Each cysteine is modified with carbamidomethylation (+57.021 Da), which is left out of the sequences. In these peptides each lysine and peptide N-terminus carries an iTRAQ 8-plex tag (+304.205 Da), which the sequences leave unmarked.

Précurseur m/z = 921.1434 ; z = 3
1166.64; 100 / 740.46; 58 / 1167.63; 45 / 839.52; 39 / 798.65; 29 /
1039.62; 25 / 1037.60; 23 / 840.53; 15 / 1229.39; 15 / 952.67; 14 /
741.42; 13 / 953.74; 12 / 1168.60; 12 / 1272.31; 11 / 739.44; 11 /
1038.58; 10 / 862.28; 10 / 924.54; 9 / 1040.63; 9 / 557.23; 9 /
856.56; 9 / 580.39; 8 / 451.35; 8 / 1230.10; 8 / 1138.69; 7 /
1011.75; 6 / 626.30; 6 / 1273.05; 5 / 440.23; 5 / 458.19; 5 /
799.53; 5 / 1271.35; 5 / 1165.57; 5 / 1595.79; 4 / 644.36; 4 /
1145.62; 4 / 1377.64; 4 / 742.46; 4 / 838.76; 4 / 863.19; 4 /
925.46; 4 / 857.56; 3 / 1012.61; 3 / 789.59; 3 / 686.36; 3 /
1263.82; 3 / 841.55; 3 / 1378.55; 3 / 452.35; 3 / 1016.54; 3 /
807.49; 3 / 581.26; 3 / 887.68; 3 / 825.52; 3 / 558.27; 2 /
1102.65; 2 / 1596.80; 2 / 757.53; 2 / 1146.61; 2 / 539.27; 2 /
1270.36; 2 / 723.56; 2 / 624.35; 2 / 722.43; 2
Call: M[Oxidation]TANSVLEPGSSEVSLVCEK
Estimated confidence: very high, 99%
Elemental formula: C102[13C]14H197N29[15N]2O41S2
Precursor error: -1.9 ppm
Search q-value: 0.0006
Observed mass: 2760.408 Da
Order not fixed by the main ion series: M1-A3, N4-S5, G10-E13
Ion assignments:
y(1) +K	451.35
y(2) +E	580.39
y(3) +C	740.46
y(4) +V	839.52
y(5) +L	952.67
y(6) +S	1039.62
y(7) +V	1138.69
y(12)	1595.79
y(12)^2+	798.65
b(3) +M[Oxidation]TA	624.35
b(5) +NS	825.52
b(6) +V	924.54
b(7) +L	1037.60
b(8) +E	1166.64
b(9) +P	1263.82
b(14)^2+	862.28
b(17)^2+ +SLV	1011.75
y(3)-18	722.43
b(5)-18	807.49
y(2) iso1	581.26
y(3) iso1	741.42
y(4) iso1	840.53
b(6) iso1	925.46
b(7) iso1	1038.58
y(6) iso1	1040.63
b(8) iso1	1167.63
y(12) iso1	1596.80

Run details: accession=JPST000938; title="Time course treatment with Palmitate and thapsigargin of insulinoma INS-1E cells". The analysed material came from Rattus rattus. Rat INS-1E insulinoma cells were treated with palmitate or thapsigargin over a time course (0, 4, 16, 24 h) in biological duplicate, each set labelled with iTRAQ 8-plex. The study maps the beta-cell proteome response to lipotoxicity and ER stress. Experimental condition: material: INS-1E insulinoma cells; strain: INS-1E. Enzymatic digestion was performed using trypsin. Peptides were fragmented with CID and the spectra were recorded on LTQ Orbitrap Velos. MS2 resolution: low (0.5 m/z tolerance).